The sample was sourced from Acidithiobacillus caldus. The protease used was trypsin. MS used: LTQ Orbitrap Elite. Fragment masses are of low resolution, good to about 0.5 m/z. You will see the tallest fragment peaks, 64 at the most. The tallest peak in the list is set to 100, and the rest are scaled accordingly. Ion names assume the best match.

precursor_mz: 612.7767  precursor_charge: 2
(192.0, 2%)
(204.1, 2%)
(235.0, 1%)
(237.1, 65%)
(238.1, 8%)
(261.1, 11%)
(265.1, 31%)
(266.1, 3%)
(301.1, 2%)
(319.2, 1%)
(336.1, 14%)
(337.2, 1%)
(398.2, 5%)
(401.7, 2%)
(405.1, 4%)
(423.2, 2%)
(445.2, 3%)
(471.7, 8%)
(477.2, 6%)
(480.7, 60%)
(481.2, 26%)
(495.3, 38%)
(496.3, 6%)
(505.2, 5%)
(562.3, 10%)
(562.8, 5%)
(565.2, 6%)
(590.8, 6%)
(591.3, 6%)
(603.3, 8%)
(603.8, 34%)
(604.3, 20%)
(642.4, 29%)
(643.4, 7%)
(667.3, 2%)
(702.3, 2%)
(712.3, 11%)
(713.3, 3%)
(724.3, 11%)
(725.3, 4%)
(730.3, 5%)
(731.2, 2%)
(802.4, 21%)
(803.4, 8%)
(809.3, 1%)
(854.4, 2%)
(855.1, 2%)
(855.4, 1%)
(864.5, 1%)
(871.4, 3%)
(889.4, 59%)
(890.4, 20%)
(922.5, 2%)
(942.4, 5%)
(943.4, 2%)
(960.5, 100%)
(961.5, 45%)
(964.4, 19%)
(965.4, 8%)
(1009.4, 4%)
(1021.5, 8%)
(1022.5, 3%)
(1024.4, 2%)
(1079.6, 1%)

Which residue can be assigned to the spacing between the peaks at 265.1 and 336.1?
With a residue mass of 71.0, alanine (A) matches the gap of 71.0.

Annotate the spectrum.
{"y3 +GGK": 261.1, "y4 +H": 398.2, "y5 +P": 495.3, "y6 +F": 642.4, "y7 +C(cam)": 802.4, "y8 +S": 889.4, "y8++": 445.2, "y9 +A": 960.5, "y9++": 480.7, "y10++ +Y": 562.3, "b2 +TY": 265.1, "b3 +A": 336.1, "b4 +S": 423.2, "b6 +C(cam)F": 730.3, "b8 +PH": 964.4, "b9 +G": 1021.5, "y5-H2O": 477.2, "y8-H2O": 871.4, "y9-H2O": 942.4, "y9-H2O++": 471.7, "b4-H2O": 405.1, "b5-H2O": 565.2, "b6-H2O": 712.3, "b7-H2O": 809.3, "a2": 237.1, "prec-H2O++": 603.8, "y5 M+1": 496.3, "y6 M+1": 643.4, "b6-H2O M+1": 713.3, "b6 M+1": 731.2, "y7 M+1": 803.4, "y8 M+1": 890.4, "y9 M+1": 961.5, "b8 M+1": 965.4, "b9 M+1": 1022.5}

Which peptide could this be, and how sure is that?
- TYASC(cam)FPHGGK	0.99

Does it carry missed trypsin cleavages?
None present.